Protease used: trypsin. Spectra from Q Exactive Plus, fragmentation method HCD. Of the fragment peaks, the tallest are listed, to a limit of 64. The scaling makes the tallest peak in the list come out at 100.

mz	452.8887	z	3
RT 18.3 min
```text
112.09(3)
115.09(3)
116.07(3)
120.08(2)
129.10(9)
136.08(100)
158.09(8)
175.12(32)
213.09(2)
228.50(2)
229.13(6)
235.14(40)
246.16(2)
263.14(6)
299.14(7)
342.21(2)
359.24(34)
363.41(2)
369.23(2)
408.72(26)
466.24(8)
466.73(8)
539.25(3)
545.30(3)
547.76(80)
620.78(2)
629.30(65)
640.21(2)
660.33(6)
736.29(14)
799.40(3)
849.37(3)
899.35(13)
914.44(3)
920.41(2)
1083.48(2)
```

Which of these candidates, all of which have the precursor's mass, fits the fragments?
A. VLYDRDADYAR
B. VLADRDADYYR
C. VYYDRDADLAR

Answer: C (VYYDRDADLAR). The b and y ions that match come to 3 for A, 2 for B and 10 for C.

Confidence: secure, 99%
Marked peaks: 112.09: R-NH3 immonium | 136.08: Y immonium | 158.09: y1-NH3 | 175.12: y1 | 229.13: y2-NH3 | 235.14: a2 | 246.16: y2 | 263.14: b2 | 342.21: y3-NH3 | 359.24: y3 | 408.72: y7 2+ | 466.24: y8 2+ | 539.25: y9-NH3 2+ | 545.30: y5 | 547.76: y9 2+ | 620.78: y10-NH3 2+ | 629.30: y10 2+ | 660.33: y6 | 799.40: y7-NH3 | 914.44: y8-NH3